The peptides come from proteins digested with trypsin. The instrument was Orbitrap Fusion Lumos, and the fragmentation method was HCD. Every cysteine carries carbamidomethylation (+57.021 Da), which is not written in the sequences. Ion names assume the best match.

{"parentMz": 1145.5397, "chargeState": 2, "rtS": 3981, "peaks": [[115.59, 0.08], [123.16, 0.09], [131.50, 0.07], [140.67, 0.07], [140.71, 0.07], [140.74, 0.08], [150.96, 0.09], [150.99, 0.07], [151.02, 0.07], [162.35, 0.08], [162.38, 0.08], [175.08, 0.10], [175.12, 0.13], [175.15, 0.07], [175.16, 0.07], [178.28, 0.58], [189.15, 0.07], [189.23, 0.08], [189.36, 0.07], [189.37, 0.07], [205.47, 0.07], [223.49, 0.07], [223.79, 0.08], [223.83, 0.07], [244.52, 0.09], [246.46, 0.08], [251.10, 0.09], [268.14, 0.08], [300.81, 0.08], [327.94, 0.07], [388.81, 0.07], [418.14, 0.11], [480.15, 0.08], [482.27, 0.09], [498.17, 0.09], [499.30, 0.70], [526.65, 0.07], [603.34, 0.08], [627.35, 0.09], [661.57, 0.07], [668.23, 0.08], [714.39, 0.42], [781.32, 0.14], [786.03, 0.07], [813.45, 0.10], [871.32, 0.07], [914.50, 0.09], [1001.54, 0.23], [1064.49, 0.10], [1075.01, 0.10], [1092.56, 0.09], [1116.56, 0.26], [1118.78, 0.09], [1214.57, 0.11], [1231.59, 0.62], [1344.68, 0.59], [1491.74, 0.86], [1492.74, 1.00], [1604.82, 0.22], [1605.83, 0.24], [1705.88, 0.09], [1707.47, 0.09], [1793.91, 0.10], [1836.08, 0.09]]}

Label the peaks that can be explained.
y1 +R at 175.12 | y4 +PNL at 499.30 | y5 +Q at 627.35 | y6 +S at 714.39 | y7 +V at 813.45 | y8 +T at 914.50 | y9 +S at 1001.54 | y10 +D at 1116.56 | y11 +D at 1231.59 | y12 +L at 1344.68 | y13 +F at 1491.74 | y14 +I at 1604.82 | y15 +T at 1705.88 | b2 +YS at 251.10 | b4 +SC at 498.17 | y4-NH3 at 482.27 | y11-NH3 at 1214.57 | b4-H2O at 480.15 | b6-H2O at 668.23 | b7-H2O at 781.32 | y13 M+1 at 1492.74 | y14 M+1 at 1605.83

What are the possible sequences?
1. YSSCSTIFLDDSTVSQPNLR - high

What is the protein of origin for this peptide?
Cyclin-Y-like protein 1 (CCNYL1, Q8N7R7), residues 120 to 139.